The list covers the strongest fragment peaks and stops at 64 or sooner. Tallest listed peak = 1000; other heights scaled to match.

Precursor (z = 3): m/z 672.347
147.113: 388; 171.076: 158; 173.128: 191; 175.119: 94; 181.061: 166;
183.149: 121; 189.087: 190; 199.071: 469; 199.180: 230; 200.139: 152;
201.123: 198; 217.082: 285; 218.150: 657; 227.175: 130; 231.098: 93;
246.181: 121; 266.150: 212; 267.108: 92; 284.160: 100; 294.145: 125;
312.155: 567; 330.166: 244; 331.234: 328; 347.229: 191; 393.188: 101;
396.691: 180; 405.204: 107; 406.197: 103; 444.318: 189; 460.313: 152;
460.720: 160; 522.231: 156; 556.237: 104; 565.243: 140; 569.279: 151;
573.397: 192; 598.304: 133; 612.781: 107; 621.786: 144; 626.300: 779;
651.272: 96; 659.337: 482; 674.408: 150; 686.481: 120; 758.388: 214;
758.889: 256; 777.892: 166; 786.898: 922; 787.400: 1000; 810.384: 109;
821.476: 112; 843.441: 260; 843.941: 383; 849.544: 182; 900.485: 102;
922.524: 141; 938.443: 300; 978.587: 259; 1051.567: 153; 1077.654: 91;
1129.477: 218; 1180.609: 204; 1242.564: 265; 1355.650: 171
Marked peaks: y1 = 147.113; y2 = 218.150; y3 = 331.234; y4 = 444.318; y6 = 674.408; y7 = 821.476; y8 = 922.524; y9 = 1051.567; y10 = 1180.609; y11^2 = 659.337; y13^2 = 758.388; y14^2 = 786.898; y15^2 = 843.441; b2 = 217.082; b3 = 330.166; y2-18 = 200.139; y2-17 = 201.123; y14-18^2 = 777.892; b2-18 = 199.071; b3-18 = 312.155; a2 = 189.087; internal LL-28 = 199.180; internal LL = 227.175; internal ET = 231.098; internal HE = 267.108; internal GPTH = 393.188; y13^2 13C = 758.889; y14^2 13C = 787.400; y15^2 13C = 843.941
Best match: ESLLGPTHEETFTEIIAK
ID confidence: 0.90
PTMs: none | Elemental formula: C90H143N21O31 | Calculated monoisotopic mass: 2014.0259 Da | Explained intensity: 59% | Backbone bonds with an ion: 14 of 17 | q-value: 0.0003 | Precursor neutral mass: 2014.019 Da
Likely interfering peptide: RGPGGSGGPSQVEYILLTVK [z=3] - y2 = 246.181; y3 = 347.229; y4 = 460.313; b7 = 569.279; y5 = 573.397; b8 = 626.300; y6 = 686.481; b10 = 810.384; y7 = 849.544; b11 = 938.443; y8 = 978.587; y9 = 1077.654

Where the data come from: Peptides were generated by digestion with trypsin. The instrument in this experiment was Q Exactive; ions were fragmented by HCD.